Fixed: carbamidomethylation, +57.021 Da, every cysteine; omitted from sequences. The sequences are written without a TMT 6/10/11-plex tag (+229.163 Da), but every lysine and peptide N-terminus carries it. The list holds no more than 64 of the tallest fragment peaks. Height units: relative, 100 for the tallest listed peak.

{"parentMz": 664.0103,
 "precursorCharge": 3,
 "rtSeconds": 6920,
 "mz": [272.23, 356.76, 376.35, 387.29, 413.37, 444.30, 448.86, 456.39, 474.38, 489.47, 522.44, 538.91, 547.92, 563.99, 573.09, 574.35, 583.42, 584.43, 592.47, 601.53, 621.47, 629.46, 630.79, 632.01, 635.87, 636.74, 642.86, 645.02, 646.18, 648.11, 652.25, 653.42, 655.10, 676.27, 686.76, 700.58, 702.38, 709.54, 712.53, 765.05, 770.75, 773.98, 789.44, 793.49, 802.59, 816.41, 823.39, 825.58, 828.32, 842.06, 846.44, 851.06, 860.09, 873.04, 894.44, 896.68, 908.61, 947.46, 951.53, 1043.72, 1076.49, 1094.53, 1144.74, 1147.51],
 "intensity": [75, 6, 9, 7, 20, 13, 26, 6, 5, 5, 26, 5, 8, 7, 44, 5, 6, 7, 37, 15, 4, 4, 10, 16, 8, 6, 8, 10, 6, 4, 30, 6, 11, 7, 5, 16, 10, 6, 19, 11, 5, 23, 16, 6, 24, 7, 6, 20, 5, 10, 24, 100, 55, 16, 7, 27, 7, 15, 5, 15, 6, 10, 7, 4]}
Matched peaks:
* 272.23 = y2+
* 387.29 = y3+
* 413.37 = b5++
* 444.30 = y4+
* 448.86 = b6++
* 456.39 = b2+
* 474.38 = y9++
* 522.44 = b7++
* 538.91 = y10-H2O++
* 547.92 = y10++
* 563.99 = b8-H2O++
* 573.09 = b8++
* 574.35 = y11-H2O++
* 583.42 = y11++
* 584.43 = b3+
* 592.47 = b9-H2O++
* 601.53 = b9++
* 645.02 = b10++
* 700.58 = b11-H2O++
* 702.38 = y6+
* 709.54 = b11++
* 712.53 = b4+
* 765.05 = b12-H2O++
* 773.98 = b12++
* 789.44 = y7+
* 793.49 = b13-H2O++
* 802.59 = b13++
* 825.58 = b5+
* 846.44 = y8+
* 851.06 = b14-H2O++
* 860.09 = b14++
* 896.68 = b6+
* 908.61 = b15++
* 947.46 = y9+
* 1043.72 = b7+
* 1076.49 = y10-H2O+
* 1094.53 = y10+
* 1144.74 = b8+
* 1147.51 = y11-H2O+
Top candidate: LLQQLAM(ox)TGSEEGDPR - near certain
Modifications: oxidation on M7; Elemental formula: C80[13C]4H141N22[15N]O30S; Theoretical neutral mass: 1989.0040 Da; Mass error: +2.5 ppm; Intensity explained: 78%; Bond coverage: 14 of 15; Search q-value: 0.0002; Protein match: GTPase-activating protein and VPS9 domain-containing protein 1 (GAPVD1, Q14C86); Protein's organism: Homo sapiens; Order taken from the database: L1-L2

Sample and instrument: organism=Homo sapiens. The sample: run type: fraction series; strain: Jurkat; material: cells; health: T-cell acute lymphoblastic leukemia cell line; time: 4 hours; tmt channels: vehicle (DMSO) x3, ALV1 1 µM, ALV2 1 µM; fraction: 15. Proteins were cut into peptides with trypsin. Instrument used: Orbitrap Fusion Lumos. Fragmentation used: CID. Fragment m/z values are accurate only to about 0.5.